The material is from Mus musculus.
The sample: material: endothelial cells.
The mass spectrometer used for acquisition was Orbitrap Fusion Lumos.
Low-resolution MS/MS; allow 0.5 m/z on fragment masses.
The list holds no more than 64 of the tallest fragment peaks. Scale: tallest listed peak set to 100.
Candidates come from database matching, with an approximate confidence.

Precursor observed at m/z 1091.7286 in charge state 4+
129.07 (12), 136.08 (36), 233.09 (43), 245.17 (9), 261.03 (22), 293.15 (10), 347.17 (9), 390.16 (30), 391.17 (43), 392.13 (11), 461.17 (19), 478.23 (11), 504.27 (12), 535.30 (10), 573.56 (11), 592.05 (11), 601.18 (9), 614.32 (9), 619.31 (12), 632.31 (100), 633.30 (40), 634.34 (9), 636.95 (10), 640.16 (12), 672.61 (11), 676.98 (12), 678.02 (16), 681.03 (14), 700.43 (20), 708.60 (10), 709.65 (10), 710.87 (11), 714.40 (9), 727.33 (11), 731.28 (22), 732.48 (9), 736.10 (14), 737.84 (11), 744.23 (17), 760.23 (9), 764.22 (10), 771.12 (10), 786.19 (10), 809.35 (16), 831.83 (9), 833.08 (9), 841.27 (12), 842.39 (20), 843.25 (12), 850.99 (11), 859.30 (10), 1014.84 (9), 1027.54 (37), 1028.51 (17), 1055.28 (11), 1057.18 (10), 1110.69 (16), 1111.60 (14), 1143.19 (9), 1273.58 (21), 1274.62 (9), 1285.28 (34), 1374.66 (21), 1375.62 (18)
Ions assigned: no ion series assigned
Peptide: unassigned